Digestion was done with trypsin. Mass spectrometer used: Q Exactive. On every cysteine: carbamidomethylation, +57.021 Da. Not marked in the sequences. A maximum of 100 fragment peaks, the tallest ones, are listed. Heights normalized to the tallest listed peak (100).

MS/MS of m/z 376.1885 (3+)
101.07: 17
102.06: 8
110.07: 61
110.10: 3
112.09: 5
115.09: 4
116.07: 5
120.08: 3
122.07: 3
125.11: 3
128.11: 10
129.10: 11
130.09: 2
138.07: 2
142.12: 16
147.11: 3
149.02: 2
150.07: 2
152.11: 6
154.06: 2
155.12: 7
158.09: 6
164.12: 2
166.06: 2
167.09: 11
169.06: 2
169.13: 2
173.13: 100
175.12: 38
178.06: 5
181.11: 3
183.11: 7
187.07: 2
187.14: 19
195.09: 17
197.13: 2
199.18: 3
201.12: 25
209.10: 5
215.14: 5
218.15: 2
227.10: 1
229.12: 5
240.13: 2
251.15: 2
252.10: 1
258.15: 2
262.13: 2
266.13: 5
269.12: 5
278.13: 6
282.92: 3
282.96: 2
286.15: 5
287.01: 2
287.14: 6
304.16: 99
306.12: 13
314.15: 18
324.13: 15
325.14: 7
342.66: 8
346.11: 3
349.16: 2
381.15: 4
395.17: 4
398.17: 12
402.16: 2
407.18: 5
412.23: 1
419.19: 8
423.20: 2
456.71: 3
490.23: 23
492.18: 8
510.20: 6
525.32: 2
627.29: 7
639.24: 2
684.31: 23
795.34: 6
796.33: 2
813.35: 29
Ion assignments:
mz,ion
173.13,internal TV-CO
304.16,y_2
110.07,imm H
175.12,y_1
813.35,y_7
201.12,internal TV
490.23,y_4
684.31,y_6
187.14,a_2
314.15,y_5^2
195.09,internal GH
324.13,internal EGH
306.12,internal EGH-H2O
398.17,y_7-H2O^2
167.09,internal GH-CO
342.66,y_6^2
419.19,y_3
102.06,imm E
627.29,y_5
183.11,internal TV-H2O
795.34,y_7-H2O
158.09,y_1-NH3
287.14,y_2-NH3
286.15,y_2-H2O
215.14,b_2
407.18,y_7^2
112.09,imm R-NH3
266.13,internal GHA
209.10,internal HA
229.12,internal VE
381.15,internal GHAD
395.17,internal EGHA
456.71,y_8^2
181.11,internal HA-CO
169.06,internal EG-H2O
187.07,internal EG
423.20,internal VEGH
197.13,b_2-H2O
402.16,y_3-NH3
First choice: ITVEGHADER - 0.99
Error: +2.0 ppm
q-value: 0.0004
Observed mass: 1125.544 Da